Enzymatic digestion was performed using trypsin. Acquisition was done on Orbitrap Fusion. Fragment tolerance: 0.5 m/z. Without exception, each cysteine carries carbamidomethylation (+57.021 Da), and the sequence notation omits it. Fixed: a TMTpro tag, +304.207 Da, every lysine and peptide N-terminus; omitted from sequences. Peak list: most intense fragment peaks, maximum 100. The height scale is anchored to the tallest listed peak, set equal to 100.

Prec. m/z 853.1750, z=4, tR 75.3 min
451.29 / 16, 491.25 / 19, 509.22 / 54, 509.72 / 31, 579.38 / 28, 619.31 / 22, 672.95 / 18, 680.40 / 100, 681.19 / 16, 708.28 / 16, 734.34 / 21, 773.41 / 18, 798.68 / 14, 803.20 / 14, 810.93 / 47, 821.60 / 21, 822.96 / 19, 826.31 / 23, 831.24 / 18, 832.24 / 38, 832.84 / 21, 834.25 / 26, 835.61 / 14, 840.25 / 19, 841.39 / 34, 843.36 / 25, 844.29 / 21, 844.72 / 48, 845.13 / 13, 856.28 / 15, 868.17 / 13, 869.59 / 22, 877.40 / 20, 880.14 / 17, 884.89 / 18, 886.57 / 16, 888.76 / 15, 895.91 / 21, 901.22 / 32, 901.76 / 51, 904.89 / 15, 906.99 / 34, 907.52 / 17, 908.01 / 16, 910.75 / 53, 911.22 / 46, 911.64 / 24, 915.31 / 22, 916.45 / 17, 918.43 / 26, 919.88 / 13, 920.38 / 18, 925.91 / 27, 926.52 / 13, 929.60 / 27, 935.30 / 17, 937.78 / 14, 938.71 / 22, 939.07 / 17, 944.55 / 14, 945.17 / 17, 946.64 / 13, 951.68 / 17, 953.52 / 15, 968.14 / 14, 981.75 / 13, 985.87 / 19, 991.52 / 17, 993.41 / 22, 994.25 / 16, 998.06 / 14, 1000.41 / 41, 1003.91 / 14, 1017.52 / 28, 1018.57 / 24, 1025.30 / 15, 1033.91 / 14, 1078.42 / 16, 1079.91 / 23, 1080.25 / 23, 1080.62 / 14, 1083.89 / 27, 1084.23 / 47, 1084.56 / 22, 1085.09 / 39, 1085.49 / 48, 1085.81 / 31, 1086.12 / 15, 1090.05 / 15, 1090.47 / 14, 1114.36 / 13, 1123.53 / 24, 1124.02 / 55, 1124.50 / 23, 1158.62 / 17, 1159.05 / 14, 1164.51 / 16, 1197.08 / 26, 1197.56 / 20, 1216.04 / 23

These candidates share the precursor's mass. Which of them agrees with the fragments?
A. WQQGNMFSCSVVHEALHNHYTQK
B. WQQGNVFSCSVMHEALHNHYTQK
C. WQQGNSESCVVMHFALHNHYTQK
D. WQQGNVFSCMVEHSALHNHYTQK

Option: B; peptide: WQQGNVFSCSVMHEALHNHYTQK.

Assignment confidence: 99%
Peak identities:
| m/z | ion |
|---|---|
| 451.29 | y1+ |
| 491.25 | b1+ |
| 579.38 | y2+ |
| 619.31 | b2+ |
| 680.40 | y3+ |
| 810.93 | b18+++ |
| 841.39 | y11++ |
| 843.36 | y4+ |
| 906.99 | y12++ |
| 910.75 | b20+++ |
| 918.43 | b5+ |
| 998.06 | b14++ |
| 1000.41 | y14++ or b6-NH3+ |
| 1017.52 | b6+ |
| 1080.25 | y15++ |
| 1090.05 | b16++ |
| 1124.02 | y16++ |
| 1158.62 | b17++ |
| 1164.51 | b7+ |
| 1197.08 | y17++ |